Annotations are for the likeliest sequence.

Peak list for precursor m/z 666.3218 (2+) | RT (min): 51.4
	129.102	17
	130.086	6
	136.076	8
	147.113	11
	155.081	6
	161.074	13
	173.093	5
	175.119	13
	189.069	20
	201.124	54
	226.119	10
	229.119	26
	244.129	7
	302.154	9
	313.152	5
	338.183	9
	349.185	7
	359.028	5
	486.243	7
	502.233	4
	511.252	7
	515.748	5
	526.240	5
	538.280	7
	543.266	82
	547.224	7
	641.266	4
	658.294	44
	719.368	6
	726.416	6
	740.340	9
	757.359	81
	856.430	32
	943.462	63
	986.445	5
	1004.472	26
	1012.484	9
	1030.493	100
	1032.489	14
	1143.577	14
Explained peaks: 175.119 -> y1 +R; 349.185 -> y3 +SS; 486.243 -> y4 +H; 543.266 -> y5 +G; 658.294 -> y6 +D; 757.359 -> y7 +V; 856.430 -> y8 +V; 943.462 -> y9 +S; 1030.493 -> y10 +S; 515.748 -> y10^2+; 1143.577 -> y11 +I; 189.069 -> b2 +GM; 302.154 -> b3 +I; 526.240 -> y5-NH3; 641.266 -> y6-NH3; 740.340 -> y7-NH3; 1012.484 -> y10-H2O; 161.074 -> a2; 201.124 -> int. IS
Suggested sequence: GMISSVVDGHSSR
Probability: 0.99
Next best: none
Mods: none; Calculated monoisotopic mass: 1330.6299 Da; Bonds covered: 10 of 12; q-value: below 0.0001; From protein: Uncharacterized protein (g.5606, A0A1B6FN51); Residues: 150-162

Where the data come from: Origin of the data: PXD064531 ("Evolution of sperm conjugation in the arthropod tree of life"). Recorded for this sample: organism: Cuerna striata; material: spermatostyles (pooled from several males); extract: SDS-PAGE gel slice, in-gel tryptic digest; fraction: gel slice 4. The sample was digested using trypsin. Instrument used: Orbitrap Fusion Lumos.